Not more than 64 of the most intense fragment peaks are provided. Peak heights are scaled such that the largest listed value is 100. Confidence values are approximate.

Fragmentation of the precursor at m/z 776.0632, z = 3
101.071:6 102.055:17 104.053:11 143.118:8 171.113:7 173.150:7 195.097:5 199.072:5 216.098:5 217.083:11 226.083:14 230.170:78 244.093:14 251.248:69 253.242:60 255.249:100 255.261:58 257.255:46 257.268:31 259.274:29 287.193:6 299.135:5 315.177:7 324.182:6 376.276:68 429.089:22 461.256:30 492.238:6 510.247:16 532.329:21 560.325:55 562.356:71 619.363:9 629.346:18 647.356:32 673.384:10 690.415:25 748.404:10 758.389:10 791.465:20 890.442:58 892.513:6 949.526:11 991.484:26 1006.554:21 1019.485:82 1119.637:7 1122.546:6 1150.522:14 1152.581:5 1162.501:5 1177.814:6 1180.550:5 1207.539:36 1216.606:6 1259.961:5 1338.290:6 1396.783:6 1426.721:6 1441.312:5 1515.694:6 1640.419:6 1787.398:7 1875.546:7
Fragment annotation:
101.071: imm. Q
102.055: imm. E
104.053: imm. M
143.118: GI-28 internal
171.113: GI internal
199.072: SE-18 internal
216.098: GGT internal
217.083: SE internal
226.083: EN-18 internal
230.170: tag ion
244.093: EN internal
287.193: b1
376.276: y1
461.256: b3
532.329: a4
560.325: b4
562.356: y2
619.363: a5
629.346: b5-18
647.356: b5
673.384: y3-17
690.415: y3
758.389: b6-18
791.465: y4
890.442: b7
892.513: y5
949.526: y6
991.484: a8
1006.554: y7
1019.485: b8
1119.637: y8
1150.522: b9
1207.539: b10
Sequence: (tmt)-GSSVSENEMGIGGTTQWK(tmt) [very strong]
Mass error: +0.0 ppm; Share of listed intensity explained: 59%; Bond coverage: 15 of 17; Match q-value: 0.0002

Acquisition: Organism(s): Cyprinodon variegatus. Sample conditions: run type: fraction series; material: liver; sex: male; TMT mix: 5 ethinyl estradiol 100 ng/L pools and 5 solvent control (DMSO) pools; time: 7 days exposure. enzyme=trypsin. Instrument | LTQ Orbitrap Elite.